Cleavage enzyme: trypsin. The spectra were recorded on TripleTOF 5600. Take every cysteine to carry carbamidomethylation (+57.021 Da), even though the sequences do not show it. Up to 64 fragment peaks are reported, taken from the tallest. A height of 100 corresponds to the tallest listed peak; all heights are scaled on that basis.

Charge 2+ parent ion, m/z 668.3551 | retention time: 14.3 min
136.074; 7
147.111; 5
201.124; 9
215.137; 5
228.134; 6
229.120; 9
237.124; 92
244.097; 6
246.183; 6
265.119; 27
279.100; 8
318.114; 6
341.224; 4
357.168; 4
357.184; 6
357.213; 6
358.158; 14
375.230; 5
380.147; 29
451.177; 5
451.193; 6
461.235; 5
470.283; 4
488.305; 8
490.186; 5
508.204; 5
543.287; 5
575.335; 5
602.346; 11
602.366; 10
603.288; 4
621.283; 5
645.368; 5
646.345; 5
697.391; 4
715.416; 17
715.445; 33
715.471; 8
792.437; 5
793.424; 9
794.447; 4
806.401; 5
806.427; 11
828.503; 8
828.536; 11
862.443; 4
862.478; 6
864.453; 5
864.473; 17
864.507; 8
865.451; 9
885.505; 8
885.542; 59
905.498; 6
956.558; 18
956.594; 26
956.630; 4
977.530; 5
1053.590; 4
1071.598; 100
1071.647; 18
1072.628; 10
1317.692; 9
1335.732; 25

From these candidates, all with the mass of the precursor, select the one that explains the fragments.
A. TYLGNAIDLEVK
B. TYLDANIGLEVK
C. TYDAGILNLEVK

TYDAGILNLEVK, option C. The matched b and y ions number 6 for A, 6 for B and 15 for C.

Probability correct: 0.90
Fragment ions:
1071.598  y10
237.124  a2
885.542  y8
715.445  y6
380.147  b3
265.119  b2
956.594  y9
602.346  y5
229.120  EV internal
201.124  EV-CO internal
488.305  y4
828.503  y7
136.074  imm Y
246.183  y2
228.134  LN internal
357.213  y3-H2O
375.230  y3
490.186  b5-H2O
147.111  y1
508.204  b5
451.177  b4
621.283  b6
603.288  b6-H2O
1053.590  y10-H2O
470.283  y9-NH3²⁺